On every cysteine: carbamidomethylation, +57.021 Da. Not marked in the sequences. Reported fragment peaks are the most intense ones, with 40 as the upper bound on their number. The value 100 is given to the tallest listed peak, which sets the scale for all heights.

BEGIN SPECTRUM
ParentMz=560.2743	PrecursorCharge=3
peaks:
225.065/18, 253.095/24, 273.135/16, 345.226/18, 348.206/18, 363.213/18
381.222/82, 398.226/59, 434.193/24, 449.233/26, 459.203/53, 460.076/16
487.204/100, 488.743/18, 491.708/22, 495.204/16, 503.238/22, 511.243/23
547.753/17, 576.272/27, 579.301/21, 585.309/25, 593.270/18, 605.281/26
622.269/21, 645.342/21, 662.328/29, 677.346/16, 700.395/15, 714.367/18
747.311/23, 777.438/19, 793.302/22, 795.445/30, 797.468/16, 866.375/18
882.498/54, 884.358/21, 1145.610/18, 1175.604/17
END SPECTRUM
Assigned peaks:
381.222,y(3)
585.309,y(5)
795.445,y(7)
398.226,y(7) 2+
882.498,y(8)
253.095,b(2)
487.204,b(4)
884.358,b(7)
547.753,b(9) 2+
576.272,b(10) 2+
363.213,y(3)-H2O
1175.604,y(10)-NH3
459.203,a(4)
Best match: HDPHYFSPIGFPHK
Posterior probability: 99%
PTMs: none | Explained intensity: 49% | Backbone bonds with an ion: 7 of 13 | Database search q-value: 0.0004 | Taxon: Mus musculus | Precursor neutral mass: 1677.801 Da | Specificity: one end was not made by the enzyme

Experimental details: Sample: Mus musculus. Sample conditions: material: sperm from caudal epididymis; time: 8 weeks old; multiplexed genotypes: Tmem232 knockout and wild type. Cleaved with trypsin. Acquisition was done on timsTOF Pro. Multiply charged fragments may be listed at their singly charged m/z, since the data were charge-deconvoluted.